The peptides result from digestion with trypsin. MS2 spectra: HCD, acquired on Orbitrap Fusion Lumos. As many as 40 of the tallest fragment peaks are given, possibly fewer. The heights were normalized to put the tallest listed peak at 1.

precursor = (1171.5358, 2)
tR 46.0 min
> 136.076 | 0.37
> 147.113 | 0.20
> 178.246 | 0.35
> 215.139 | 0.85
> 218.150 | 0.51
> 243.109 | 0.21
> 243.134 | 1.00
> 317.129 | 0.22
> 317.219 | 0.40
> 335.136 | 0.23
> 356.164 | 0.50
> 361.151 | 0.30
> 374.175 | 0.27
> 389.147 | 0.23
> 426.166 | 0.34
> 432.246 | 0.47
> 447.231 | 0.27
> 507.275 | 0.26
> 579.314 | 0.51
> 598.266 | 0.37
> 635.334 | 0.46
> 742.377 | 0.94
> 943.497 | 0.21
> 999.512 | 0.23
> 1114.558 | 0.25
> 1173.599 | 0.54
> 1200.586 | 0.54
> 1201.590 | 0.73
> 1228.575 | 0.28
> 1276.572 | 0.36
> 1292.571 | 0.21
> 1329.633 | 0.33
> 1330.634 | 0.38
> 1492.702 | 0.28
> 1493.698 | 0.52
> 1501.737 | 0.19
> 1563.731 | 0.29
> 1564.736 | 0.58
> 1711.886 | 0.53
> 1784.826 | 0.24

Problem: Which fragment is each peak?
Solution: 147.113: y1 +K; 218.150: y2 +A; 317.219: y3 +V; 432.246: y4 +D; 579.314: y5 +F; 742.377: y6 +Y; 999.512: y9 +GSI; 1200.586: y11 +SN; 1329.633: y12 +E; 1492.702: y13 +Y; 1563.731: y14 +A; 243.134: b2 +EI; 374.175: b3 +M; 356.164: b3-H2O; 598.266: b6-H2O; 215.139: a2; 243.109: int(ANG); 317.129: int(MAN); 335.136: int(NGY); 426.166: int(YFD); 136.076: imm. Y; 1201.590: y11 M+1; 1330.634: y12 M+1

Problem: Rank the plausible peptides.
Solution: EIMANGYAYESNGSIYFDVAK [confident]

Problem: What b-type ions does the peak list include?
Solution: b2 and b3.

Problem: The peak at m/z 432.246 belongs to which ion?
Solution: The ion y4 gives the peak at m/z 432.246; it corresponds to the last 4 residues (DVAK), charge 1+.